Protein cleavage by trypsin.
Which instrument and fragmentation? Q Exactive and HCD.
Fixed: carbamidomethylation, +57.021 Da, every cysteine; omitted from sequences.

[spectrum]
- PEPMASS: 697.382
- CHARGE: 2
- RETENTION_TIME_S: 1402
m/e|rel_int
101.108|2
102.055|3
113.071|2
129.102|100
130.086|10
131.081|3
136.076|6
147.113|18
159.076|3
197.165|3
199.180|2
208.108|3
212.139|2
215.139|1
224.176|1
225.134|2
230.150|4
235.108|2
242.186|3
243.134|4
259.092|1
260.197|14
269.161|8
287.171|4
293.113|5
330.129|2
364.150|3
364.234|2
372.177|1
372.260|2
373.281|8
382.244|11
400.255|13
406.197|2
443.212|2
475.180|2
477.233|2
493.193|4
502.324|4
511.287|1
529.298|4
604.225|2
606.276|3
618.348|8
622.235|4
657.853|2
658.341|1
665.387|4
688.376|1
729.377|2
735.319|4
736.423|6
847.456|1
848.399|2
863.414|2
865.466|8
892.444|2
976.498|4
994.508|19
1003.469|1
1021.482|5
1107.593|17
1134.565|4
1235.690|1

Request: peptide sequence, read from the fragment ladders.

The uncharged mass of the precursor at m/z 697.382 (2+) is 1392.749 Da.

y fragments, read from the C-terminus, starting with one water and one proton (19.018):
y1 147.113: +128.095 = K
y2 260.197: +113.084 = L/I
y3 373.281: +113.084 = L/I
y4 502.324: +129.043 = E
y5 665.387: +163.063 = Y
y6 736.423: +71.036 = A
y7 865.466: +129.043 = E
y8 994.508: +129.042 = E
y9 1107.593: +113.085 = L/I
y10 1235.690: +128.097 = K
Final y -> MH+: 158.07 = a gap, perhaps A + S, or G + T

From a start of one proton (1.007), the b ions read from the N-terminal end:
b2 159.076: +158.069 = a gap, perhaps A + S, or G + T
b3 287.171: +128.095 = K
b4 400.255: +113.084 = L/I
b5 529.298: +129.043 = E
b6 658.341: +129.043 = E
b7 729.377: +71.036 = A
b8 892.444: +163.067 = Y
b9 1021.482: +129.038 = E
b10 1134.565: +113.083 = L/I
Last b -> MH+ - H2O (whole peptide): 241.18 = a gap, perhaps K + L/I

Putting the steps together: <158.069>KLEEAYELLK. This is not a full sequence. Each L may be isoleucine.

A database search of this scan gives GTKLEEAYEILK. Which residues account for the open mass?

Gap 158.069 -> GT (158.069)
The peptide's calculated mass is 1392.750 Da.

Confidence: 0.99
Identified fragments:
  147.113 y1
  260.197 y2
  373.281 y3
  502.324 y4
  665.387 y5
  736.423 y6
  865.466 y7
  994.508 y8
  1107.593 y9
  1235.690 y10
  618.348 y10++
  159.076 b2
  287.171 b3
  400.255 b4
  529.298 b5
  658.341 b6
  729.377 b7
  892.444 b8
  1021.482 b9
  1134.565 b10
  129.102 y1-H2O
  130.086 y1-NH3
  242.186 y2-H2O
  847.456 y7-H2O
  976.498 y8-H2O
  269.161 b3-H2O
  382.244 b4-H2O
  511.287 b5-H2O
  1003.469 b9-H2O
  131.081 a2
  372.260 a4
  688.376 precursor-H2O++
  212.139 int(TK-H2O)
  215.139 int(LE-CO)
  230.150 int(TK)
  235.108 int(AY)
  243.134 int(LE)
  259.092 int(EE)
  293.113 int(YE)
  330.129 int(EEA)
  364.150 int(EAY)
  372.177 int(LEE)
  406.197 int(YEI)
  443.212 int(LEEA)
  477.233 int(AYEI)
  493.193 int(EEAY)
  101.108 Imm-K
  102.055 Imm-E
  136.076 Imm-Y